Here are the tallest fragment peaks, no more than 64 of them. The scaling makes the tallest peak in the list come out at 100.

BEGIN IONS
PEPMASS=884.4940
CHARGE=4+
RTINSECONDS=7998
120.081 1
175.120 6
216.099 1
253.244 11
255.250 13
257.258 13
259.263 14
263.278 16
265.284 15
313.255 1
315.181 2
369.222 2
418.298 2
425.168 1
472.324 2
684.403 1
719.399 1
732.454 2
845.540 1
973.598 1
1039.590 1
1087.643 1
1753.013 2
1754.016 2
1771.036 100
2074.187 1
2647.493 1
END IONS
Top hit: [TMTpro]-ATGNAVSIFVYDVK[TMTpro]PGAEEQTQVAK[TMTpro] (60%)
Peaks accounted for: b5 719.40; b14 2074.19; y4-NH3 732.45; Imm-F 120.08

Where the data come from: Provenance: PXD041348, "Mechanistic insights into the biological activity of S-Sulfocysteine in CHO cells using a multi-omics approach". Sampled organism(s): Cricetulus griseus. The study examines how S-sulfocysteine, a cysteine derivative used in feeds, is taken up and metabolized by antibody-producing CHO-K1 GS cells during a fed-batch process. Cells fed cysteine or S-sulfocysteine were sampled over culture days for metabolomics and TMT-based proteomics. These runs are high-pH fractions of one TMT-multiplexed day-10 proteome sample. Conditions of this sample: run type: fraction series; strain: CHO-K1 GS; material: cells; extract: tryptic peptides, high pH reversed-phase fraction; fraction: fraction 3. Proteins were digested with trypsin. Acquisition instrument: timsTOF Pro.